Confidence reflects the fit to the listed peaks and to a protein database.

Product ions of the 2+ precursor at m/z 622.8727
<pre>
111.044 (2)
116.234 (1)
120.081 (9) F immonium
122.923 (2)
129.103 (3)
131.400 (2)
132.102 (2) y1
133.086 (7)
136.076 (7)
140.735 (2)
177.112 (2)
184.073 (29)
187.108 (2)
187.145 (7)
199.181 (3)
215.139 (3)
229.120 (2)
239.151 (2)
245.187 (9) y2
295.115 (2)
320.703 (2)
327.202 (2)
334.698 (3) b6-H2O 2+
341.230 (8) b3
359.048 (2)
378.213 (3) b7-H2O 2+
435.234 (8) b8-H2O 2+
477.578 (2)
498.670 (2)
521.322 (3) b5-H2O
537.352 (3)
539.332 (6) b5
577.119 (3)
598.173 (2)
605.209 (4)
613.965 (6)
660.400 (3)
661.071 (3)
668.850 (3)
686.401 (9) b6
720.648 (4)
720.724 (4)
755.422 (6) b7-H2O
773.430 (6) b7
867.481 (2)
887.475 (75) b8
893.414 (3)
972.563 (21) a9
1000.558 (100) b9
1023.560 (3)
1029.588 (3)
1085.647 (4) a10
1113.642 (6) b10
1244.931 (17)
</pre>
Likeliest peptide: RLAPTFSNLLL
P(correct): 99%
Bonds covered: 7 of 10
Protein: Nonsense-mediated mRNA decay factor SMG5 (SMG5, Q9UPR3)
Residues: 582-592
Species: Homo sapiens
Measured neutral mass: 1243.731 Da
Order taken from the database: R1-A3, P4-T5

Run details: Sample source (organism): Homo sapiens. Conditions of this sample: material: primary tumor tissue (colon); clinical group: colorectal adenocarcinoma; extract: HLA class I peptides (W6/32 immunoprecipitation). Protease treatment was omitted before the peptides were measured. What were the spectra measured on? Orbitrap Ascend.